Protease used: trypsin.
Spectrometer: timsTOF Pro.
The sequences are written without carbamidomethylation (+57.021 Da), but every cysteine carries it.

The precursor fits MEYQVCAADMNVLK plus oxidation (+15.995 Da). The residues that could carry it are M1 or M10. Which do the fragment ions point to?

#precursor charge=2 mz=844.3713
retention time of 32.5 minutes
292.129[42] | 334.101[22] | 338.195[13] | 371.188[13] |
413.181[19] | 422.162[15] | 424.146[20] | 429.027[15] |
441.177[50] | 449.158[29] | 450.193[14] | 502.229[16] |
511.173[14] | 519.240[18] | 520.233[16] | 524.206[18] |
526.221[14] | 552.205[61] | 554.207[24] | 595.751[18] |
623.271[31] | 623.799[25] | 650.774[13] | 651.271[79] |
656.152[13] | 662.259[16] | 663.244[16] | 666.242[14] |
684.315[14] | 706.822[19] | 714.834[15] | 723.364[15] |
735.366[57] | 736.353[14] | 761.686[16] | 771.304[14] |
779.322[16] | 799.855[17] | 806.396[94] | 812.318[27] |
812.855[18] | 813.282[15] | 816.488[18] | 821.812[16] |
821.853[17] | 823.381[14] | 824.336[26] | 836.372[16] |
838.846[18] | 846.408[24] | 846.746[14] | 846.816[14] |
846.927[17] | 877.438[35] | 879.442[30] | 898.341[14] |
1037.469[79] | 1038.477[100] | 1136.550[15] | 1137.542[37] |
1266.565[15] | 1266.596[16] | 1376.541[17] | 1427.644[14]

The residue carrying it is M10: MEYQVCAADM[+15.9949]NVLK. Checked against b5 at 651.271, y7 at 806.396 and y9 at 1037.469: M10 fits, no fit for M1.

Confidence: 0.99
Ion assignments: 334.101 = internal ADM[+15.9949], 424.146 = b3, 519.240 = y9 2+, 520.233 = internal EYQV, 552.205 = b4, 623.799 = y11-H2O 2+, 651.271 = b5, 735.366 = y6, 806.396 = y7, 877.438 = y8, 1037.469 = y9, 1038.477 = y9 isotope, 1136.550 = y10, 1427.644 = y12